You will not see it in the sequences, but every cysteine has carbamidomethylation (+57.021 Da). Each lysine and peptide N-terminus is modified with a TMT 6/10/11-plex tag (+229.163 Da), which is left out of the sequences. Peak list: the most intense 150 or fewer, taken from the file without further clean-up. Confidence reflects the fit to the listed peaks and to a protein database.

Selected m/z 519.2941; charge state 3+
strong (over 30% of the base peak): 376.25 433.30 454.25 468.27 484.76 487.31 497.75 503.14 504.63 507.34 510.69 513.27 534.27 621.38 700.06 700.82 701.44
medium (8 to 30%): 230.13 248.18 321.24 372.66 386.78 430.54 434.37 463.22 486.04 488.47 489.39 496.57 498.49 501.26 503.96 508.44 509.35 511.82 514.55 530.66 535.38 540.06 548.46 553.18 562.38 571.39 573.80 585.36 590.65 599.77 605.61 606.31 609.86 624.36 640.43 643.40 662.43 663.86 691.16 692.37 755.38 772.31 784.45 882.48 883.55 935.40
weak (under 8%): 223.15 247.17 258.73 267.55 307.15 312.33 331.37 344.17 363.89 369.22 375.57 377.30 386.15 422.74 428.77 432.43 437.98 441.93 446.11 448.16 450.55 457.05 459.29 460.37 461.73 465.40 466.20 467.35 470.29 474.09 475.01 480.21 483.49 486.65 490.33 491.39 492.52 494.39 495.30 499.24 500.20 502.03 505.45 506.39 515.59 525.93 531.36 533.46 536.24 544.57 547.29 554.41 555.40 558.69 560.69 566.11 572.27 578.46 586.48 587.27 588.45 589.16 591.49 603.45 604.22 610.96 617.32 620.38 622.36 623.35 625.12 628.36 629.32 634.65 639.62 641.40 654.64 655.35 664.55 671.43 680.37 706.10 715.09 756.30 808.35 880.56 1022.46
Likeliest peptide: RPASMYSTGK, near certain, 99%
Error: +0.7 ppm | Intensity explained: 23% | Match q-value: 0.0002 | Source protein: Tripartite motif-containing protein 2 (TRIM2, Q9C040) | Location: 453-462 | Precursor neutral mass: 1554.860 Da
Fragment annotation:
321.24 → b4^2+
376.25 → y1
377.30 → y1 iso1
386.78 → b5^2+
433.30 → y2
434.37 → y2 iso1
468.27 → b6^2+
513.27 → precursor-H2O^3+
534.27 → y3
535.38 → y3 iso1
562.38 → b8^2+
590.65 → b9^2+
621.38 → y4
622.36 → y4 iso1
624.36 → b4-NH3
772.31 → b5
784.45 → y5
935.40 → b6
1022.46 → b7

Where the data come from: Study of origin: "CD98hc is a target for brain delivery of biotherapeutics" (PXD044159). Sample source (organism): Homo sapiens. Proteolysis was carried out with trypsin. The peptide ions were fragmented by CID; the mass spectrometer was Orbitrap Fusion. The fragment scans are low resolution (about ±0.5 m/z).